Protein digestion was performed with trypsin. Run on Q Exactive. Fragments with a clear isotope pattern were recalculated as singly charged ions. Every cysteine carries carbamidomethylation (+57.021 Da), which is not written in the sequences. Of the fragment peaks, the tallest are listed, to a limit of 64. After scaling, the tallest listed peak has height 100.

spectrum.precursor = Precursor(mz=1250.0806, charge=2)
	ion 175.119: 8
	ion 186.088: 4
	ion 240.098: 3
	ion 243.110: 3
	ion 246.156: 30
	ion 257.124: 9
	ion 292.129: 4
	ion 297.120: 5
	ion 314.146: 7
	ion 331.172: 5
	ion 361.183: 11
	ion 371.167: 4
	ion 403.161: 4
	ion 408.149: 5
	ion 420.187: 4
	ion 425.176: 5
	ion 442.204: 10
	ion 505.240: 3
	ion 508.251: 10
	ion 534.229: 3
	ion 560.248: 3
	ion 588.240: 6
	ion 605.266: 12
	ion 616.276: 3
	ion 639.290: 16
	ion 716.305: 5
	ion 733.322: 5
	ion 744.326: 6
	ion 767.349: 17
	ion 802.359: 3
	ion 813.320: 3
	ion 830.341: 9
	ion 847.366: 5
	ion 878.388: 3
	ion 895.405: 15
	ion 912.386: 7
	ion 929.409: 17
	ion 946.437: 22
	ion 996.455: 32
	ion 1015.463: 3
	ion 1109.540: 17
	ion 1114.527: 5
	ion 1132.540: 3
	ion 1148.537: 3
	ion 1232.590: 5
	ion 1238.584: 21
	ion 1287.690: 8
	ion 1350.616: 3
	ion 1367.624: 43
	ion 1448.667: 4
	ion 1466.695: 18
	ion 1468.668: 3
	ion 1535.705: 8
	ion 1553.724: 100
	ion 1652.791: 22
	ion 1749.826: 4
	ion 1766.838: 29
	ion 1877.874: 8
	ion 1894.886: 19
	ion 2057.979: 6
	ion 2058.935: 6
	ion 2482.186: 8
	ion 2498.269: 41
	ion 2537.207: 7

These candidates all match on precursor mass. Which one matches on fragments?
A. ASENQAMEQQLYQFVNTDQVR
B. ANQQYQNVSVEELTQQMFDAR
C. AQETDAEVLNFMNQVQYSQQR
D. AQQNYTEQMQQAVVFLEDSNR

B, ANQQYQNVSVEELTQQMFDAR. Ion types: b and y; matched: 1 for A, 24 for B, 1 for C and 6 for D.

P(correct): 99%
Assigned peaks: {"1553.724": "y13", "1367.624": "y11", "996.455": "y8", "246.156": "y2", "1766.838": "y15", "946.437": "b8", "1652.791": "y14", "1238.584": "y10", "1894.886": "y16", "1466.695": "y12", "767.349": "y6", "929.409": "b8-NH3", "1109.540": "y9", "639.290": "y5", "895.405": "y7", "605.266": "b5", "361.183": "y3", "442.204": "b4", "508.251": "y4", "830.341": "b7-NH3", "257.124": "QQ internal", "175.119": "y1", "1535.705": "y13-H2O", "1877.874": "y16-NH3", "314.146": "b3", "588.240": "b5-NH3", "1114.527": "b10-H2O", "847.366": "b7", "733.322": "b6", "297.120": "b3-NH3", "716.305": "b6-NH3", "425.176": "b4-NH3", "420.187": "QQY internal", "186.088": "b2", "292.129": "QY internal", "371.167": "NQQ internal", "243.110": "NQ internal", "1015.463": "b9-H2O", "1148.537": "y19-H2O(2+)", "534.229": "NQQY internal", "878.388": "y7-NH3", "1132.540": "b10", "505.240": "YQNV internal"}